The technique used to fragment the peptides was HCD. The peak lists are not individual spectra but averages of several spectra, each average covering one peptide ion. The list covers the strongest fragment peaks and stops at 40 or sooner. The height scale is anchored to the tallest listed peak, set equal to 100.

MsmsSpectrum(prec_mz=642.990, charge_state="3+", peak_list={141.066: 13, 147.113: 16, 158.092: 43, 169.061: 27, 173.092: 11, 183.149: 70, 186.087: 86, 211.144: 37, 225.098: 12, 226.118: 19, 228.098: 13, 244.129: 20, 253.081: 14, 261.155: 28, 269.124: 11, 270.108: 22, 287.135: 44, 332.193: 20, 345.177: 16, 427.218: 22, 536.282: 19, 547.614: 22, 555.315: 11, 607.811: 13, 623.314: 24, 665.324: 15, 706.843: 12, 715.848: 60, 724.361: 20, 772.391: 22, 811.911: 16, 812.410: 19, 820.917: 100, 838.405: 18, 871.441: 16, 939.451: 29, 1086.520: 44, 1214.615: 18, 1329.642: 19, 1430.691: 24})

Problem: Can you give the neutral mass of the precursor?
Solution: 1925.948 Da, the result of (m/z minus 1.00728) times 3.

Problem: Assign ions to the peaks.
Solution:
| m/z | ion |
|---|---|
| 147.113 | y1 |
| 261.155 | y2 |
| 332.193 | y3 |
| 536.282 | y5 |
| 623.314 | y6 |
| 724.361 | y7 |
| 838.405 | y8 |
| 939.451 | y9 |
| 1086.520 | y10 |
| 1214.615 | y11 |
| 607.811 | y11^2 |
| 1329.642 | y12 |
| 665.324 | y12^2 |
| 1430.691 | y13 |
| 715.848 | y13^2 |
| 772.391 | y14^2 |
| 820.917 | y15^2 |
| 547.614 | y15^3 |
| 871.441 | y16^2 |
| 186.087 | b2 |
| 287.135 | b3 |
| 244.129 | y2-17 |
| 706.843 | y13-18^2 |
| 811.911 | y15-18^2 |
| 812.410 | y15-17^2 |
| 169.061 | b2-17 |
| 269.124 | b3-18 |
| 270.108 | b3-17 |
| 158.092 | a2 |
| 173.092 | AT internal |
| 183.149 | PI-28 internal |
| 211.144 | PI internal |
| 345.177 | TN[Deamidated]K internal |
| 427.218 | PITN[Deamidated] internal |
| 555.315 | PITN[Deamidated]K internal |

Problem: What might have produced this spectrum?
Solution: NATPITN[Deamidated]KFTNTSGFANK
Probability correct: 99%